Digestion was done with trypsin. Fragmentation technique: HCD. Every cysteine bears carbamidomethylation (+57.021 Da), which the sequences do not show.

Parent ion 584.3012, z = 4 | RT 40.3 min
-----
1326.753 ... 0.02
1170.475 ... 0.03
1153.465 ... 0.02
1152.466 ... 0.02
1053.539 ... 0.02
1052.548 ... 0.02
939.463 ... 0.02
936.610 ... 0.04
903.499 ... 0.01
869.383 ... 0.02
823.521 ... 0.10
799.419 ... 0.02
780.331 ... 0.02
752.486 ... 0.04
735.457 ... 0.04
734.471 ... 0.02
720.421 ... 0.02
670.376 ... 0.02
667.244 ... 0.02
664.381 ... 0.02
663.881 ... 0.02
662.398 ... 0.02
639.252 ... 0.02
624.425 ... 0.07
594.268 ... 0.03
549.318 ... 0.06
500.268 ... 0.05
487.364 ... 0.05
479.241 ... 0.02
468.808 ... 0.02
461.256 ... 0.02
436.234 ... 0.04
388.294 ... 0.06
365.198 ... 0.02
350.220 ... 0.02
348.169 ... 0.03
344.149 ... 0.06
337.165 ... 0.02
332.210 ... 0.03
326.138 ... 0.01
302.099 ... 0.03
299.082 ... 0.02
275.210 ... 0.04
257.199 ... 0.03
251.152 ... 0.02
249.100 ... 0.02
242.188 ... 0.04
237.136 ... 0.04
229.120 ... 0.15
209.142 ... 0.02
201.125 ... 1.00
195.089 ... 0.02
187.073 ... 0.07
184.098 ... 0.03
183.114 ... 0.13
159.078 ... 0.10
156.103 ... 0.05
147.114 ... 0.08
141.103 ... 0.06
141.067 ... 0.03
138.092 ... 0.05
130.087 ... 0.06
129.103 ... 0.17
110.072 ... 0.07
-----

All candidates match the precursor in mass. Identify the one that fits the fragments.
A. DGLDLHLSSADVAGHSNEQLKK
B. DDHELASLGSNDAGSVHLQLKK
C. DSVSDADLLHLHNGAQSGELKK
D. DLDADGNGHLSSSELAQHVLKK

Pick D, DLDADGNGHLSSSELAQHVLKK. b and y ions that find a matching peak: 3 for A, 4 for B, 3 for C and 15 for D.

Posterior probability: 99%
Ion assignments: 147.11 y1+, 275.21 y2+, 388.29 y3+, 487.36 y4+, 624.43 y5+, 752.49 y6+, 823.52 y7+, 936.61 y8+, 468.81 y8++, 1326.75 y12+, 663.88 y12++, 720.42 y13++, 1053.54 y20++, 229.12 b2+, 344.15 b3+, 129.10 y1-H2O+, 130.09 y1-NH3+, 257.20 y2-H2O+, 735.46 y6-NH3+, 326.14 b3-H2O+, 201.13 a2+, 159.08 DA-CO internal, 187.07 DA internal, 195.09 GH internal, 209.14 HV-CO internal, 237.14 HV internal, 242.19 LK internal, 251.15 HL internal, 302.10 DAD internal, 337.17 AQH internal, 350.22 HVL internal, 365.20 QHV internal, 436.23 AQHV internal, 110.07 imm H, 664.38 y12++ iso1